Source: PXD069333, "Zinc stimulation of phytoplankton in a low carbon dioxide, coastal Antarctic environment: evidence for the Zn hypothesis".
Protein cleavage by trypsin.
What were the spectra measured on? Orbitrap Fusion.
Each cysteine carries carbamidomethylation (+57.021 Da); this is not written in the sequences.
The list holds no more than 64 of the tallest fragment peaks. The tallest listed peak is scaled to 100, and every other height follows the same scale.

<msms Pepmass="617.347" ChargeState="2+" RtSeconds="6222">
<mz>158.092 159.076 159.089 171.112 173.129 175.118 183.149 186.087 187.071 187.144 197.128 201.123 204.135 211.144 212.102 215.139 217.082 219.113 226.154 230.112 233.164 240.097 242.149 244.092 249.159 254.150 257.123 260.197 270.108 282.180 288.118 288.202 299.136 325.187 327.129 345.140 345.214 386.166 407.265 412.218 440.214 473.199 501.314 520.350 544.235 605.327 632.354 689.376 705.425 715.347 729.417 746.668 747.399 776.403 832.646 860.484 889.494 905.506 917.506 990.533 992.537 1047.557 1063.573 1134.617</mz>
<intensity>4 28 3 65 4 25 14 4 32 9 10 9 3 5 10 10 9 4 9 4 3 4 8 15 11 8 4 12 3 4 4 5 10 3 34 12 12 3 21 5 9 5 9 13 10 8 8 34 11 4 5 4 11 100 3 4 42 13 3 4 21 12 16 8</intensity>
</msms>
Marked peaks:
171.11 → b2
992.54 → y9
407.27 → y3
1063.57 → y10
520.35 → y4
905.51 → y8
260.20 → y2
705.43 → y6
212.10 → int(AAS-H2O)
440.21 → b5-H2O
1134.62 → y11
242.15 → b3
230.11 → int(AAS)
288.12 → int(ASE)
257.12 → int(ANA)
270.11 → int(ASE-H2O)
386.17 → int(EANA)
Top hit: VAASEANAIFLK
Estimated confidence: very strong
Mods: none | Chemical formula: C56H92N14O17 | Calculated mass: 1232.6765 Da | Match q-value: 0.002 | Measured neutral mass: 1232.679 Da | Residues whose order the peaks leave open: E5-A6, N7-A8, L11-K12